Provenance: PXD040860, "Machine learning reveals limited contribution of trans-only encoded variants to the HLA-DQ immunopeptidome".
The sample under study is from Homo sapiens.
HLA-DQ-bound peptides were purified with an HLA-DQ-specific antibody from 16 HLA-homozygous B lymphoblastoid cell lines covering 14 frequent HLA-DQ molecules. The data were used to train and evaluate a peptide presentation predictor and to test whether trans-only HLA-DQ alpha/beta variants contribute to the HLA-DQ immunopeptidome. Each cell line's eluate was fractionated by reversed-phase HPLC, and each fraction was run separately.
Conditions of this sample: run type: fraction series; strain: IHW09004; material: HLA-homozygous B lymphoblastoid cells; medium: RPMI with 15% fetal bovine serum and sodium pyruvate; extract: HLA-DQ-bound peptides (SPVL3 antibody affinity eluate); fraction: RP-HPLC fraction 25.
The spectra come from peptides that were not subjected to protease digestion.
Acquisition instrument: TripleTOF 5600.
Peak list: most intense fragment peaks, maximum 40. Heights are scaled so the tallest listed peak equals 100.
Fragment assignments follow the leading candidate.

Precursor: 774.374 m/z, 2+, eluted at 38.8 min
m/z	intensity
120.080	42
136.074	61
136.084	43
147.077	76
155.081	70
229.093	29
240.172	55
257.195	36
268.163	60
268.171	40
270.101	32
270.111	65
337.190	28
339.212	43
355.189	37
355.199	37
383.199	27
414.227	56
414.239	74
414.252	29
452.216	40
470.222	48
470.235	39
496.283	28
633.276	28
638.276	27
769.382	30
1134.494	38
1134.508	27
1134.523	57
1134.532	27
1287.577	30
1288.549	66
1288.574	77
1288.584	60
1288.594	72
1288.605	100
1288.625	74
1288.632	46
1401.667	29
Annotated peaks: 147.077 [y2]; 414.239 [y5]; 270.111 [DGP internal]; 136.074 [imm. Y]; 1288.584 [b12]; 268.163 [GPL internal]; 355.199 [a4]; 769.382 [b7]; 1401.667 [b13]; 496.283 [b5]; 383.199 [b4]; 1134.508 [b10]
Call: IDGPLSWYSDPGLAG, good, 90%
Modifications: none; Formula: C71H102N16O23; Explained intensity: 30%; Source protein: Tumor necrosis factor ligand superfamily member 9 (TNFSF9, P41273); Organism: Homo sapiens; Observed mass: 1546.733 Da; Order taken from the database: I1-P4, S6-W7, Y8-D10, P11-G12, A14-G15